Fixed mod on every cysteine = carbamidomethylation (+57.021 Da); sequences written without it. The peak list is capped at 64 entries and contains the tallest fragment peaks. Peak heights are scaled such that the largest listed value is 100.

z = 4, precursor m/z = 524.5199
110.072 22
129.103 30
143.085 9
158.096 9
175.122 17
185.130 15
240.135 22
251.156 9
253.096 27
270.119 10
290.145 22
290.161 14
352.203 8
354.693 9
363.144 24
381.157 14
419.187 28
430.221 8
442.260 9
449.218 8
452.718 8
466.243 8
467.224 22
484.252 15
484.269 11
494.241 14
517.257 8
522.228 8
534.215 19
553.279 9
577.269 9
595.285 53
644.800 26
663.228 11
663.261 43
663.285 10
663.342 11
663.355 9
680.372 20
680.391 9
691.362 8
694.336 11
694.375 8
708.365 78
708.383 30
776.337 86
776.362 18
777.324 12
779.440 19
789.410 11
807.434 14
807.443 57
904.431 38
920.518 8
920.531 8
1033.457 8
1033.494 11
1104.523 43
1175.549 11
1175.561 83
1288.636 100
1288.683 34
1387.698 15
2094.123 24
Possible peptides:
#1 TLHDQLVLAAEKLEDEDR	secure
Modifications: none
Elemental formula: C89H147N25O33
Error: -4.2 ppm
Cleavages seen: 15 of 17
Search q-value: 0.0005
Neutral mass: 2094.050 Da
Annotated peaks:
y(11) 1288.636
y(6) 776.337
b(6) 708.365
b(5) 595.285
y(9) 1104.523
y(5) 663.261
y(7) 904.431
y(3) 419.187
y(2) 290.145
immonium H 110.072
b(4) 467.224
a(6) 680.372
a(7) 779.440
y(4) 534.215
y(1) 175.122
y(12) 1387.698
b(7) 807.434
b(7)-H2O 789.410
y(10) 1175.549
y(8) 1033.494
b(5)-H2O 577.269
b(6)²⁺ 354.693
b(8) 920.518
b(3) 352.203
y(11)³⁺ 430.221
b(4)-H2O 449.218
y(7)²⁺ 452.718

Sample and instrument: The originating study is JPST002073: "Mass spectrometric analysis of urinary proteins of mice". Organism of origin: Mus musculus. Proteolytic enzyme: trypsin. Data were collected on TripleTOF 5600.